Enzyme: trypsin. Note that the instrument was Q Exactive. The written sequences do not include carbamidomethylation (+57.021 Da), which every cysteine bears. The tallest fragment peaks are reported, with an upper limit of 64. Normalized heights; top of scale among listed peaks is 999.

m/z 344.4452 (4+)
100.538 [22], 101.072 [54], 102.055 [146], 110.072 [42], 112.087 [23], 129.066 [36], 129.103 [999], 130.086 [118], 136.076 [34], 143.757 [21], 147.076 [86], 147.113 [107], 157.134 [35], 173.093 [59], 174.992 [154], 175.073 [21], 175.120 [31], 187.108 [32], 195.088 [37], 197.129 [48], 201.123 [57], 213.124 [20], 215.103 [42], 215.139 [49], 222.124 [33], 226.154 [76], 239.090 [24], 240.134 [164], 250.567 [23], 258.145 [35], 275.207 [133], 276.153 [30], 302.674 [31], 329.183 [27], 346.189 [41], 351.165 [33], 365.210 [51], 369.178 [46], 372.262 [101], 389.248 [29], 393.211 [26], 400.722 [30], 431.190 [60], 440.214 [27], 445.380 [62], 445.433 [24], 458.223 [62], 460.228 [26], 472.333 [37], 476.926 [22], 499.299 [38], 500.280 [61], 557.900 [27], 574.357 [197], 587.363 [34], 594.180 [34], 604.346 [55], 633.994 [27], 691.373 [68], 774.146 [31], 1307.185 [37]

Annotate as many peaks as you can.
y1 +K (147.113), y2 +K (275.207), y3 +N (389.248), y5 +SQ (604.346), y5 2+ (302.674), y6 +S (691.373), y6 2+ (346.189), b3 +AEK (329.183), b4 +E (458.223), y1-H2O (129.103), y1-NH3 (130.086), y4-H2O (499.299), y4-NH3 (500.280), b4-H2O (440.214), a2 (173.093), immonium Q (101.072), immonium E (102.055)

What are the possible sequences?
AEKEIISSQNKK [near certain]